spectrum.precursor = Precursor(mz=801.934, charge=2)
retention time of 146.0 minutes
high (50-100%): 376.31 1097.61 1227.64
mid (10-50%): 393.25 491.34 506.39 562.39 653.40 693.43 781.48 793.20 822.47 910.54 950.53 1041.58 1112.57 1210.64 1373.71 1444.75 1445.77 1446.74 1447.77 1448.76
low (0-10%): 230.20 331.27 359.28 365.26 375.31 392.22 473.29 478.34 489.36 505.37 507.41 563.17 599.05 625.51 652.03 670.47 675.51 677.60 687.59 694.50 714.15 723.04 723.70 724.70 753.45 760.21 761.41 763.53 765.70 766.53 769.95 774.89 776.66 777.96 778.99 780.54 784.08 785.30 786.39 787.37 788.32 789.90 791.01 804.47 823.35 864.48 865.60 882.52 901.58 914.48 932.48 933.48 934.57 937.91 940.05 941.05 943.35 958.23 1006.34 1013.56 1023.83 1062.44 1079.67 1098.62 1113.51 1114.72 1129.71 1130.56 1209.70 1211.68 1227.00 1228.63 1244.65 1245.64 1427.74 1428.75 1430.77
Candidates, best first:
  (tmt)-YIFQEMADK(tmt): almost certain
Formula: C68[13C]8H117N13[15N]2O20S
Calculated monoisotopic mass: 1601.8529 Da
Intensity explained: 72%
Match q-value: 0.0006
Protein's organism: Homo sapiens
Measured neutral mass: 1601.853 Da
Cleavage: one end was not made by the enzyme
Residues whose order the peaks leave open: none
Interpreted peaks: 376.31: y1+, 491.34: y2+, 562.39: y3+, 693.43: y4+, 822.47: y5+, 950.53: y6+, 1097.61: y7+, 1210.64: y8+, 393.25: b1+, 506.39: b2+, 653.40: b3+, 781.48: b4+, 910.54: b5+, 1041.58: b6+, 1112.57: b7+, 1227.64: b8+, 932.48: y6-H2O+, 933.48: y6-NH3+, 1209.70: b8-H2O+, 365.26: a1+, 478.34: a2+, 625.51: a3+, 753.45: a4+, 882.52: a5+, 1013.56: a6+, 793.20: precursor-H2O++, 507.41: b2+ M+1, 694.50: y4+ M+1, 823.35: y5+ M+1, 934.57: y6-NH3+ M+1, 1098.62: y7+ M+1, 1113.51: b7+ M+1, 1211.68: y8+ M+1, 1228.63: b8+ M+1

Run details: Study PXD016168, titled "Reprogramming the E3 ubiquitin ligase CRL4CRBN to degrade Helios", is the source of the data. Taxon: Homo sapiens. The proteins underwent trypsin digestion. The fragmentation method was CID, and the measurements were made on Orbitrap Fusion Lumos. Expect fragment mass errors of up to 0.5 m/z.